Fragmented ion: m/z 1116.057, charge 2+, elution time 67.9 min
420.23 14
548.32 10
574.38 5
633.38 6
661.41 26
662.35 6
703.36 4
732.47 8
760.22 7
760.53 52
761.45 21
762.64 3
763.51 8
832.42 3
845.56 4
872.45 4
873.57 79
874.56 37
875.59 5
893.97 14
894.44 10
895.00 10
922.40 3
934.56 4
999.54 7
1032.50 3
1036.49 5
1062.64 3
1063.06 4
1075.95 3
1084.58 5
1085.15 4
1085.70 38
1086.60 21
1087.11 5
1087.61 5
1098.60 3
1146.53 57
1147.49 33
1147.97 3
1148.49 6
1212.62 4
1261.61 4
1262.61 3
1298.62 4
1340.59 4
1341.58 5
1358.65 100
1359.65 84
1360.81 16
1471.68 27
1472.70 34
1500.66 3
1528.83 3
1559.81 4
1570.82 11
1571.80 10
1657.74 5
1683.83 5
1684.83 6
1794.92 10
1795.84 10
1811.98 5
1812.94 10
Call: [TMTpro]-DQLVIPDGQEEEQEAAR, 99%
Modified residues: a TMTpro tag on the N-terminus | Order taken from the database: G8-E10, Q13-R17
Assigned peaks: 1358.65: y_12, 1359.65: y_12 isotope, 873.57: b_5, 1146.53: y_10, 760.53: b_4, 1085.70: b_7, 874.56: b_5 isotope, 1147.49: y_10 isotope, 1471.68: y_13, 661.41: b_3, 761.45: b_4 isotope, 1086.60: b_7 isotope, 420.23: b_1, 1570.82: y_14, 548.32: b_2, 1571.80: y_14 isotope, 1795.84: y_16-NH3 isotope, 1794.92: y_16-NH3, 732.47: a_4, 633.38: a_3, 1684.83: y_15 isotope, 662.35: b_3 isotope, 1657.74: b_12, 1341.58: y_12-NH3, 574.38: y_5, 1683.83: y_15, 1811.98: y_16, 845.56: a_5, 1261.61: y_11, 703.36: y_6, 1340.59: y_12-H2O, 1528.83: b_11, 832.42: y_7, 1262.61: y_11 isotope

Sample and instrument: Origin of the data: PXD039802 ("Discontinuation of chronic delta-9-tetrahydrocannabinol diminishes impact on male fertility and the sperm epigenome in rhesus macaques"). Source species: Macaca mulatta. Conditions of this sample: run type: fraction series; material: seminal fluid; mixed conditions: pre-THC, moderate THC, heavy THC and post-discontinuation samples plus pooled reference. Proteins were cut into peptides with trypsin. For these measurements the instrument was Orbitrap Fusion. Fragment m/z values are accurate only to about 0.5.